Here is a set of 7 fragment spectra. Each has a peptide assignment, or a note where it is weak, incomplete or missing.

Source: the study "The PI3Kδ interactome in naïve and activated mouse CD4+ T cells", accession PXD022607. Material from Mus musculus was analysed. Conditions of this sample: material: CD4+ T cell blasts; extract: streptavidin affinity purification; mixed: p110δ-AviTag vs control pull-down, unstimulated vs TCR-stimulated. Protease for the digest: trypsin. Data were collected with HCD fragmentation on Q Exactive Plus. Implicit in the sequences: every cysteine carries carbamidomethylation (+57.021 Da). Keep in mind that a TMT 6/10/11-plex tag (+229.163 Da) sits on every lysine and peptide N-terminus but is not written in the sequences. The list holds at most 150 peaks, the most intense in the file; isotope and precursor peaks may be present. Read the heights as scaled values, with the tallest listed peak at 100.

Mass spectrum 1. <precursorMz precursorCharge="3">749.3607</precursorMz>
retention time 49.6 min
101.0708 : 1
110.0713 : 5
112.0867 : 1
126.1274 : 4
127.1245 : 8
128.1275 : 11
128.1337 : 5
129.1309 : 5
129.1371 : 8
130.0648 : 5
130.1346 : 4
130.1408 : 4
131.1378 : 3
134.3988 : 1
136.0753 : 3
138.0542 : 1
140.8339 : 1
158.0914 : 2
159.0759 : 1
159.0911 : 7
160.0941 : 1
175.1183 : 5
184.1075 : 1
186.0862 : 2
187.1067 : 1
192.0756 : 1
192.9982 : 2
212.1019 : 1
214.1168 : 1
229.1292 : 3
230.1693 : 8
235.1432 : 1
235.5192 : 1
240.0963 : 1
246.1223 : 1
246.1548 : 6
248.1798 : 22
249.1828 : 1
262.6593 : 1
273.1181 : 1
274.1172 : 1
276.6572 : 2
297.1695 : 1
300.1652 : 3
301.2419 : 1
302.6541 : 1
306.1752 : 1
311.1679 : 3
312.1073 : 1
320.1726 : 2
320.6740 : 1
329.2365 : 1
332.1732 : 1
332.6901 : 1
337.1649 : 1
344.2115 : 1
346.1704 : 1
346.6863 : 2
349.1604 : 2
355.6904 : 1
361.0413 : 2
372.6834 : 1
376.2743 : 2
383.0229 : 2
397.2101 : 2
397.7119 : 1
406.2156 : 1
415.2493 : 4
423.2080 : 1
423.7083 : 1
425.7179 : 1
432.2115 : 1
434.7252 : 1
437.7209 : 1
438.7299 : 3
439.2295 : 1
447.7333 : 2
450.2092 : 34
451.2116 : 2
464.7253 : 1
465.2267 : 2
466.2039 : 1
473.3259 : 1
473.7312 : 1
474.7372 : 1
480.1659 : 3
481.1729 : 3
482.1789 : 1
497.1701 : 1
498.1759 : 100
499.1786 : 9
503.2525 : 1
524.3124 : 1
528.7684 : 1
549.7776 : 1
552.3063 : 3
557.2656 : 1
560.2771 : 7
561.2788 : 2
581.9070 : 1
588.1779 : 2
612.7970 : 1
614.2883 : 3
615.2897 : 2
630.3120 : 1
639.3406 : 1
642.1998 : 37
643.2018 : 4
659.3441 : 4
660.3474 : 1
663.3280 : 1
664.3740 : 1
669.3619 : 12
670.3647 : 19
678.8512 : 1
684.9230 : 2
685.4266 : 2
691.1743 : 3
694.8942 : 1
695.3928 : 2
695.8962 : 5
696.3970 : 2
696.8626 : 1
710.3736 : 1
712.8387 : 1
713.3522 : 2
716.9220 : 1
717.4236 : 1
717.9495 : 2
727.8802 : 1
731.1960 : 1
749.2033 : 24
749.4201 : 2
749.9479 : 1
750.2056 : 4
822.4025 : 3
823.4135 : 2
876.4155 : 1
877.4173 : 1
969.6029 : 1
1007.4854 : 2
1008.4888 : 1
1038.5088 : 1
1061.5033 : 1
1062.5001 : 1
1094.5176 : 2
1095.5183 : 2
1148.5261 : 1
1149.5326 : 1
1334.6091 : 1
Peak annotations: none made
Candidates, best first: not identified

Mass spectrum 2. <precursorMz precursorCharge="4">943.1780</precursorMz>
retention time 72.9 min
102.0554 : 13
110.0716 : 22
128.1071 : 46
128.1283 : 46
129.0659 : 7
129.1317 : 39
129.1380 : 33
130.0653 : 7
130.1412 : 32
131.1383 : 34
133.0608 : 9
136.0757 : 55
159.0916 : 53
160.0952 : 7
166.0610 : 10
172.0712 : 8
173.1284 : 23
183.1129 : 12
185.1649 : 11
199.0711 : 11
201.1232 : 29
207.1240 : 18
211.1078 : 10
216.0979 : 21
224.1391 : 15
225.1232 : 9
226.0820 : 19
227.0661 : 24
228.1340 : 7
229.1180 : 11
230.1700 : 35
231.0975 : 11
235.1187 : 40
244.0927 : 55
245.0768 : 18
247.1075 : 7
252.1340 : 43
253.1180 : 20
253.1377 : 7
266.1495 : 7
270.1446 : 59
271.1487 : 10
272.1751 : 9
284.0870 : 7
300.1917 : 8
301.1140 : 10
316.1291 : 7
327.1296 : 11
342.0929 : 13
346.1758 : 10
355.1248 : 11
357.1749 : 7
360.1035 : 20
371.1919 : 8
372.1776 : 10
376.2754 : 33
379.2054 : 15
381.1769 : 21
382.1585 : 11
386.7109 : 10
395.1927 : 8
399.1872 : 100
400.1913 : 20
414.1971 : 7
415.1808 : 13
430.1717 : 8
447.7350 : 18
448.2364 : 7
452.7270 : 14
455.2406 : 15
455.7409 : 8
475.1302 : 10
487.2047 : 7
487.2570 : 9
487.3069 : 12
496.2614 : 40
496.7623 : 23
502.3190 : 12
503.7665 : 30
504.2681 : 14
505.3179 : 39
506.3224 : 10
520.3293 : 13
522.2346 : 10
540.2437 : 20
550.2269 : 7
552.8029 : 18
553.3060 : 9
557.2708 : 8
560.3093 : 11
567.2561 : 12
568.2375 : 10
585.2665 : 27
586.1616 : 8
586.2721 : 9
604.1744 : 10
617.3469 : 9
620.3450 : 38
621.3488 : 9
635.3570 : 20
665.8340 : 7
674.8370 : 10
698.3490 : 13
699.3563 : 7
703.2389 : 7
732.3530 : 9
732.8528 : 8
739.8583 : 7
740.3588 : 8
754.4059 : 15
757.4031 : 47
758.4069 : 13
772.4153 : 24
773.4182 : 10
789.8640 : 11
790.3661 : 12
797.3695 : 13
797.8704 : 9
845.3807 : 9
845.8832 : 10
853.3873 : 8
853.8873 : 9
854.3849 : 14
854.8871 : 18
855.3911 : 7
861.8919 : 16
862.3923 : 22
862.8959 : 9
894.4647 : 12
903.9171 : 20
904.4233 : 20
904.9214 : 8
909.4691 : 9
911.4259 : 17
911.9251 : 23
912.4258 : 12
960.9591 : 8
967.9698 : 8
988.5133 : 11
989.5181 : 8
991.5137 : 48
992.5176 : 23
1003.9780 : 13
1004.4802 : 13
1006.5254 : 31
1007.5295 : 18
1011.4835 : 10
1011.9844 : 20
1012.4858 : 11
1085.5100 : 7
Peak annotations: none made
Candidates, best first: none found

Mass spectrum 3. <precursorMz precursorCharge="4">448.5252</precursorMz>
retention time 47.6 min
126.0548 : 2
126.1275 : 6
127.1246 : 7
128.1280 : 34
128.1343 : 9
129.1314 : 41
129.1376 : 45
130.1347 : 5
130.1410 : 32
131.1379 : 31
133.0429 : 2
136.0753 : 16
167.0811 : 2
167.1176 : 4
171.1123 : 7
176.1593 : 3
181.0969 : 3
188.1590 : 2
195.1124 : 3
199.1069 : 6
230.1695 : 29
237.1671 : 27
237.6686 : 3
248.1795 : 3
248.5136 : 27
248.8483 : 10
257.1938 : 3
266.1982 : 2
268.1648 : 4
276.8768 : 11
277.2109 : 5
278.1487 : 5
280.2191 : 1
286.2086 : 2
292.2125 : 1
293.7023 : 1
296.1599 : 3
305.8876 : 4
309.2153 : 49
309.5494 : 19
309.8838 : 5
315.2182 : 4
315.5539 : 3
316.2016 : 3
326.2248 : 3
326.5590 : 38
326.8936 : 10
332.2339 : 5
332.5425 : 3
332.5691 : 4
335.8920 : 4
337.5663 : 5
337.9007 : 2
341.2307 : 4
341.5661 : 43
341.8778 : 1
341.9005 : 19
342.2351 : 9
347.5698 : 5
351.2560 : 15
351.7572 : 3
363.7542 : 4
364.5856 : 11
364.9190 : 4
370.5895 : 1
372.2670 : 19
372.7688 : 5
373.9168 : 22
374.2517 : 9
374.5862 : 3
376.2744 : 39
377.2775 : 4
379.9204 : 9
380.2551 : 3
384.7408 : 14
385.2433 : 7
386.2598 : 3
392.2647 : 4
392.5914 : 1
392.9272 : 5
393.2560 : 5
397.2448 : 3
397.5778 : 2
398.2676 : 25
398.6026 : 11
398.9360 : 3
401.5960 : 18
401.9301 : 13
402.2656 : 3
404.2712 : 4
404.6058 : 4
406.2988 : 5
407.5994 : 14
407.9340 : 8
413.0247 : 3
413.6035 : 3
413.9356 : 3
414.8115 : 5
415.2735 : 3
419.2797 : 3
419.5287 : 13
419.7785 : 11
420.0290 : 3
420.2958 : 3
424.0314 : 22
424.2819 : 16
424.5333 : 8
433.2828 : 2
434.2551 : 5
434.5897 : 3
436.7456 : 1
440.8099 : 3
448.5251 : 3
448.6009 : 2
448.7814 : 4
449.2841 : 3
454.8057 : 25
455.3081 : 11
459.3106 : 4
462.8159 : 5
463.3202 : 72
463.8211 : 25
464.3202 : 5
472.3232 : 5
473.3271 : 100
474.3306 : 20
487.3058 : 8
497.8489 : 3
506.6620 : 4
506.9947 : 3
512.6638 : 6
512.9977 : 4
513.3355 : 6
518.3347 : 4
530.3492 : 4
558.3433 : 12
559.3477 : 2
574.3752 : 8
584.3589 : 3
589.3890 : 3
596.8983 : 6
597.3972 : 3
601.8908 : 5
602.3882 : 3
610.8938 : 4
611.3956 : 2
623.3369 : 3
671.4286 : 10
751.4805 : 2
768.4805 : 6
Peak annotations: none made
Candidates, best first: no peptide assigned

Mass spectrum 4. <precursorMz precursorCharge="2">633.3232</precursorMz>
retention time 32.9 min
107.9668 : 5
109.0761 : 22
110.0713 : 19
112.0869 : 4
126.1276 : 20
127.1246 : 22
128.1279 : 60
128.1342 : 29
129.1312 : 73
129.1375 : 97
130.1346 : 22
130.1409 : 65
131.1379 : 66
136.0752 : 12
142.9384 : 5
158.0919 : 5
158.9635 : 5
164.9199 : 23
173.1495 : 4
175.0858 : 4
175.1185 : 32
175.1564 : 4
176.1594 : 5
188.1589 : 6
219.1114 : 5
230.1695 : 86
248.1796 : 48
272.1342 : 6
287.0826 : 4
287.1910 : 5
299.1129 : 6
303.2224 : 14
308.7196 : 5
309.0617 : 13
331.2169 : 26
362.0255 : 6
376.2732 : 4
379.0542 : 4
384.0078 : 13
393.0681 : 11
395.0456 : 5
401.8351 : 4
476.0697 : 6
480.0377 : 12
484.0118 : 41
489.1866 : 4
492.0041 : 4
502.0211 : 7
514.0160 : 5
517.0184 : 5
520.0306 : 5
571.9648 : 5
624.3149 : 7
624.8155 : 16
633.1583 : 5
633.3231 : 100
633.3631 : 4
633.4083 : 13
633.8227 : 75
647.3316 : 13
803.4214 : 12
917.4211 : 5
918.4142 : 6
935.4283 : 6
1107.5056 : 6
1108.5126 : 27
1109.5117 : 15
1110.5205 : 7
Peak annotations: none made
Candidates, best first: unassigned

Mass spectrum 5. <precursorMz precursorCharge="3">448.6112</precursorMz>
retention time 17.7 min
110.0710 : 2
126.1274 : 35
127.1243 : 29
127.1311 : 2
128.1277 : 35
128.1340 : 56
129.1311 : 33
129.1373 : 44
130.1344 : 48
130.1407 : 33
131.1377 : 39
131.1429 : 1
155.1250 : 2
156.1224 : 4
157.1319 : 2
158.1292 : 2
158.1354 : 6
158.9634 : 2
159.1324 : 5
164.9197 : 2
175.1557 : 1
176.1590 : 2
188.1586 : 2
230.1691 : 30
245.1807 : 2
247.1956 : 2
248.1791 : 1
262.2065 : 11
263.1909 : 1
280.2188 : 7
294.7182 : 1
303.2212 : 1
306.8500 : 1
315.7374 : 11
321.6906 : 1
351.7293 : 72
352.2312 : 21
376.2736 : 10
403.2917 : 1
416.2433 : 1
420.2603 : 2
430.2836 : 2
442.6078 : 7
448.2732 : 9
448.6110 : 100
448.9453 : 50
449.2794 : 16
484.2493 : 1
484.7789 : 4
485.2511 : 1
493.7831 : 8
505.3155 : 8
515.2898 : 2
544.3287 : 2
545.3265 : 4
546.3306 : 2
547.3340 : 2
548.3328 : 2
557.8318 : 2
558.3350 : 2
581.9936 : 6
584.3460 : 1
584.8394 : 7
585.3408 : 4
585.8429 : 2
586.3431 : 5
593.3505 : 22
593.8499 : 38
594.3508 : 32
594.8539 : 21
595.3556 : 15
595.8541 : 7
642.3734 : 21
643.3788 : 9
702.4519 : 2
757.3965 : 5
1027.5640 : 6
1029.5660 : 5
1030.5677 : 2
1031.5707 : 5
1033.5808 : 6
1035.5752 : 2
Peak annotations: none made
Candidates, best first: no confident match

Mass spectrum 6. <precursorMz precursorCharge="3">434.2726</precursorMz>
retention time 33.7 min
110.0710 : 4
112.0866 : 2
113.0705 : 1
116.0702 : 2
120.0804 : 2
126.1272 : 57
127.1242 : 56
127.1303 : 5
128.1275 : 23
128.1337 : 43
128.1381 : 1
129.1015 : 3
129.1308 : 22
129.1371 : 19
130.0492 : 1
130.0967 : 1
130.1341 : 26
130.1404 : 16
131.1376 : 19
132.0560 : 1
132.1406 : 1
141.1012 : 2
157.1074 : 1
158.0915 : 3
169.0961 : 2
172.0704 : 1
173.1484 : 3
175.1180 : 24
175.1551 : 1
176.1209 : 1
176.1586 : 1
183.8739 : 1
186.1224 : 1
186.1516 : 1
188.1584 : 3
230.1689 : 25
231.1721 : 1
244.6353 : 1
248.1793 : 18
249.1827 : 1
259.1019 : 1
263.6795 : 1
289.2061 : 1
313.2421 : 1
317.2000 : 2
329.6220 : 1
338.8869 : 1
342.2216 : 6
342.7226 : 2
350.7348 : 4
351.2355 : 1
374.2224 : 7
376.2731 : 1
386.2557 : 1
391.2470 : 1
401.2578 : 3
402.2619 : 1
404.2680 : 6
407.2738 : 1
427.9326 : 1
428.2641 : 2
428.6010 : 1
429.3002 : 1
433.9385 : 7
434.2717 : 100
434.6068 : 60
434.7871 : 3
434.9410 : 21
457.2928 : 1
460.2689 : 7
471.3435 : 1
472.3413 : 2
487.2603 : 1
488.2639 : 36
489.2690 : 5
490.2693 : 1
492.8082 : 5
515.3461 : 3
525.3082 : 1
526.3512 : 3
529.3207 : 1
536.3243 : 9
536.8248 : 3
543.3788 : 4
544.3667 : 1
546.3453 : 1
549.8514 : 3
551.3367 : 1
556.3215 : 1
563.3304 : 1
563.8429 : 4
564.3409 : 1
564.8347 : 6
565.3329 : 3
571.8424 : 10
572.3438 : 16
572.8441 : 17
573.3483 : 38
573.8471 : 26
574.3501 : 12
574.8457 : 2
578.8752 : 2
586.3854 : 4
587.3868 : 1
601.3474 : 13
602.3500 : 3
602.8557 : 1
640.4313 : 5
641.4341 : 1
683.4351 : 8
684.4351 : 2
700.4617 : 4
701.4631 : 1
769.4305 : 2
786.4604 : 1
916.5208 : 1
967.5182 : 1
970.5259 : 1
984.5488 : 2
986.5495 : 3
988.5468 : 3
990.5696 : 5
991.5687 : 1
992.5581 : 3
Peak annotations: y1+ +R 175.1180; y4+ +PAK 700.4617; y4++ 350.7348; y5++ +L 407.2738; y7++ +GN 492.8082; b1+ +S 317.2000; b2+ +G 374.2224; b3+ +N 488.2639; b4+ +L 601.3474; b6+ +PA 769.4305; y1-H2O+ 157.1074; y1-NH3+ 158.0915; y2-NH3+ 515.3461; y3-NH3+ 586.3854; y4-NH3+ 683.4351; y4-NH3++ 342.2216; a1+ 289.2061; a3+ 460.2689; a4+ 573.3483; precursor-H2O+++ 428.2641; precursor+++ 434.2717; internal-PAK 526.3512; imm R-NH3 112.0866; intact tag 230.1689; tag reporter 126.1272; tag reporter 127.1242; tag reporter 127.1303; tag reporter 128.1275; tag reporter 128.1337; tag reporter 128.1381; tag reporter 129.1308; tag reporter 129.1371; tag reporter 130.1341; tag reporter 130.1404; tag reporter 131.1376; tag reporter M+1 132.1406; y1+ M+1 176.1209; intact tag M+1 231.1721; y4-NH3++ M+1 342.7226; y4++ M+1 351.2355; precursor-H2O+++ M+1 428.6010; precursor+++ M+1 434.6068; precursor+++ M+2 434.9410; b3+ M+1 489.2690; b3+ M+2 490.2693; a4+ M+1 574.3501; y3-NH3+ M+1 587.3868; b4+ M+1 602.3500; y4-NH3+ M+1 684.4351; y4+ M+1 701.4631
Candidates, best first:
1. SGNLPAKR, high
PTMs: only the fixed ones
Intensity explained: 76%
Order not shown by the fragments: P5-A6

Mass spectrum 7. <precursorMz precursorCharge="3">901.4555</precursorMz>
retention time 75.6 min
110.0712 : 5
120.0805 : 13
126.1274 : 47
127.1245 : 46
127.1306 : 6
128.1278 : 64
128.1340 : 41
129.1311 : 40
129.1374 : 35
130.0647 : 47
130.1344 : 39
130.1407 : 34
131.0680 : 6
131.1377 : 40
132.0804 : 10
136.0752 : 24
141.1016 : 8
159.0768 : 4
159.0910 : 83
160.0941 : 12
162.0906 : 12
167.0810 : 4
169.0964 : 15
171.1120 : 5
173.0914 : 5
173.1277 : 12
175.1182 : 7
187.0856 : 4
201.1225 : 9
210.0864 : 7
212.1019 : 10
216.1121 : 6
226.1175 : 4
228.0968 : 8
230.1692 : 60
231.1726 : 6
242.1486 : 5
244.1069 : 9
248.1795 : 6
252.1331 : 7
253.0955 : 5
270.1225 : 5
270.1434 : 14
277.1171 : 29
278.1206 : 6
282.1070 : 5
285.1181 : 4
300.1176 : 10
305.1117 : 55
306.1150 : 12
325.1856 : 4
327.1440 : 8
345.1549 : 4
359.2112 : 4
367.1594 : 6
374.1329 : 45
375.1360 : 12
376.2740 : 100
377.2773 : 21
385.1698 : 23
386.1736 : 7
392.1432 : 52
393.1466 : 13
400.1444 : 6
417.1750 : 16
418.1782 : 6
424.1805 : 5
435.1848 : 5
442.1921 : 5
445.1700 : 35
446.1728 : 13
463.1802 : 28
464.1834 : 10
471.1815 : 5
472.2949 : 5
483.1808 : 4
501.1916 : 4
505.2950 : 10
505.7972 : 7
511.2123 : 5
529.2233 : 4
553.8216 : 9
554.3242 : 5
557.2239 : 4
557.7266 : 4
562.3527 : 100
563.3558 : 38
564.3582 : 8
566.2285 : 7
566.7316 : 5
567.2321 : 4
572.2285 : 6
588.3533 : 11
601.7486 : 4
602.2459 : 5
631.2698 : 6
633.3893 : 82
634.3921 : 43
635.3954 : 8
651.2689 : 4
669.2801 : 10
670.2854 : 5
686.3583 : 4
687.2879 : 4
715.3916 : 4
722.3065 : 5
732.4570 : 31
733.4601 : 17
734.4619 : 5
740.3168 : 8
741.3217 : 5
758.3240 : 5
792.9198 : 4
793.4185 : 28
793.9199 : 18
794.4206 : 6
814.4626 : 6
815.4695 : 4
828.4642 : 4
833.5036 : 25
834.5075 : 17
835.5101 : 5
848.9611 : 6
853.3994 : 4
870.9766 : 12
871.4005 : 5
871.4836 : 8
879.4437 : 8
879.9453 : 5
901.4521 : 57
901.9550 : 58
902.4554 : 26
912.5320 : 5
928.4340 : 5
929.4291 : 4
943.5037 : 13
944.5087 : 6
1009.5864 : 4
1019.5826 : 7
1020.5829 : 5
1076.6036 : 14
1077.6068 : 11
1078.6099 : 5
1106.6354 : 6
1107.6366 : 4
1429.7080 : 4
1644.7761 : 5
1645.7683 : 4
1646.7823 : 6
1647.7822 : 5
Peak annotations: none made
Candidates, best first: no confident match